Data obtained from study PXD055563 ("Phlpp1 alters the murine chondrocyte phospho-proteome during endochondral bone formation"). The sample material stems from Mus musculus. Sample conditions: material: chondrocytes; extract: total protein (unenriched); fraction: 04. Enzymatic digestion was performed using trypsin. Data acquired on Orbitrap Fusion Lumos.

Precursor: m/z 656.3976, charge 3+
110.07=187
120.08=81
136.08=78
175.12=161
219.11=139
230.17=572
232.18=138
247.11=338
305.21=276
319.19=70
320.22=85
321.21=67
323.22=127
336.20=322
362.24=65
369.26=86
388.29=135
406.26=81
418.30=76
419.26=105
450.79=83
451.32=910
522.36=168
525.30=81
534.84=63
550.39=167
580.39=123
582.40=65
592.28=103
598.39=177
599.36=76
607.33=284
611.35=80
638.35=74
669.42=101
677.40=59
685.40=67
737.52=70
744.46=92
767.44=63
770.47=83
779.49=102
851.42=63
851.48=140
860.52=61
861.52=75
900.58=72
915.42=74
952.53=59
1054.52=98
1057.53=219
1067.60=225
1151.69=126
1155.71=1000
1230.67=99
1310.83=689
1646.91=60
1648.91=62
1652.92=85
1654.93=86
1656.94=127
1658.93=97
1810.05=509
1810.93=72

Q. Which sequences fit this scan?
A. (+304.21)-K(+304.21)YPAETAFK(+304.21) (high, 99%)

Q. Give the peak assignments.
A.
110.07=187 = ?
120.08=81 = immonium F
136.08=78 = immonium Y
175.12=161 = ?
219.11=139 = ?
230.17=572 = ?
232.18=138 = ?
247.11=338 = ?
305.21=276 = tag ion
319.19=70 = ?
320.22=85 = ?
321.21=67 = ?
323.22=127 = ?
336.20=322 = ?
362.24=65 = ?
369.26=86 = b1^2
388.29=135 = ?
406.26=81 = ?
418.30=76 = ?
419.26=105 = ?
450.79=83 = b2^2
451.32=910 = y1
522.36=168 = ?
525.30=81 = y7-H2O^2
534.84=63 = b4^2
550.39=167 = ?
580.39=123 = ?
582.40=65 = ?
592.28=103 = ?
598.39=177 = y2
599.36=76 = b5^2
607.33=284 = ?
611.35=80 = ?
638.35=74 = ?
669.42=101 = y3
677.40=59 = ?
685.40=67 = b7^2
737.52=70 = b1
744.46=92 = ?
767.44=63 = ?
770.47=83 = y4
779.49=102 = ?
851.42=63 = ?
851.48=140 = ?
860.52=61 = ?
861.52=75 = ?
900.58=72 = b2
915.42=74 = ?
952.53=59 = ?
1054.52=98 = ?
1057.53=219 = ?
1067.60=225 = y7
1151.69=126 = ?
1155.71=1000 = ?
1230.67=99 = y8
1310.83=689 = ?
1646.91=60 = ?
1648.91=62 = ?
1652.92=85 = ?
1654.93=86 = ?
1656.94=127 = ?
1658.93=97 = ?
1810.05=509 = ?
1810.93=72 = ?

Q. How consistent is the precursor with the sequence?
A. 0.0 ppm, based on a calculated m/z of 656.3976.

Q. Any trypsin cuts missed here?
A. 1 missed: after K1.

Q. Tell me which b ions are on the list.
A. b1, b2, b4, b5 and b7.

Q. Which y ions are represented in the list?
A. y1, y2, y3, y4, y7 and y8.